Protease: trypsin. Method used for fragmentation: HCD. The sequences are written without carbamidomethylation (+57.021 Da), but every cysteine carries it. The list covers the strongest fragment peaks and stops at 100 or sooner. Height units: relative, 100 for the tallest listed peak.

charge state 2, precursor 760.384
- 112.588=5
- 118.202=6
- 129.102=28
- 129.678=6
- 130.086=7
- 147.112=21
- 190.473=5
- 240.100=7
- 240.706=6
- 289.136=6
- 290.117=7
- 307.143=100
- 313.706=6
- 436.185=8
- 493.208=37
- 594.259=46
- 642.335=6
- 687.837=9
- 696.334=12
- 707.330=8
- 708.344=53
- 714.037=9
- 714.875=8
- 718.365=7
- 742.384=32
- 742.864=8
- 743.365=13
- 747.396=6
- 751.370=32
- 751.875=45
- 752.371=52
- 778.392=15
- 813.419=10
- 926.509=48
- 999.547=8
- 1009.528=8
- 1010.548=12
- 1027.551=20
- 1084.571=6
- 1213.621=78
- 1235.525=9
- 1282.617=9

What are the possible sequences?
KRAEQEALTGECK
Confidence: near certain, 99%

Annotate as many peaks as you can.
129.10 y_1-H2O+; 130.09 y_1-NH3+; 147.11 y_1+; 290.12 y_2-NH3+; 307.14 y_2+; 436.19 y_3+; 493.21 y_4+; 594.26 y_5+; 696.33 y_12++; 707.33 y_6+; 742.38 b_6+; 751.37 precursor-H2O++; 751.88 precursor-NH3++; 752.37 precursor-NH3++ 13C; 813.42 b_7+; 926.51 b_8+; 1009.53 b_9-H2O+; 1027.55 b_9+; 1084.57 b_10+; 1213.62 b_11+

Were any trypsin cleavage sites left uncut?
The count is 2, after K1 and R2.

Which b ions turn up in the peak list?
b6, b7, b8, b9, b10 and b11.